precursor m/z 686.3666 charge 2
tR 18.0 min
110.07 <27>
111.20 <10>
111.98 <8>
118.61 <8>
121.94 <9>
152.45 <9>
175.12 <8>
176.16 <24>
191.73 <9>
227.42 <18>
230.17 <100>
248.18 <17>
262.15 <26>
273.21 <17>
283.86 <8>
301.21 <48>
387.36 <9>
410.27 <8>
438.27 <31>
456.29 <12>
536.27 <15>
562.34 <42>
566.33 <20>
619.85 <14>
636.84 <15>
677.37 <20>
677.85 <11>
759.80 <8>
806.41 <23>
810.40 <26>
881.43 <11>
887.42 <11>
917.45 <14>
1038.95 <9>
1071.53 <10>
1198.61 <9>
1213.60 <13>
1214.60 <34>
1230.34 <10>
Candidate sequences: {"(tmt)-AHQEDAK(tmt)D": "99%"}
Modified residues: a TMT 6/10/11-plex tag on the N-terminus and a TMT 6/10/11-plex tag on K7; Monoisotopic mass: 1370.7196 Da; Matched intensity: 61%; Backbone bonds with an ion: 7 of 7; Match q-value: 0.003; Organism: Homo sapiens; Precursor neutral mass: 1370.719 Da; Stretches of unproven order: none
Annotated peaks: 110.07 Imm-H, 230.17 tag ion, 273.21 a1, 301.21 b1, 410.27 a2, 438.27 b2, 536.27 y7(2+), 562.34 y3, 566.33 b3, 619.85 b7(2+), 677.37 y4, 677.85 precursor-NH3(2+), 806.41 y5, 810.40 b5, 881.43 b6, 917.45 y6-NH3, 1071.53 y7

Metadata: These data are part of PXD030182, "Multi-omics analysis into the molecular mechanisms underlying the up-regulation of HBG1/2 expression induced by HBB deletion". The analysed material came from Homo sapiens. Experimental condition: strain: HUDEP2; material: cells; mixed conditions: wild type and HBB knockout. The proteins were cleaved with trypsin. Fragmentation by HCD; spectra measured on LTQ Orbitrap.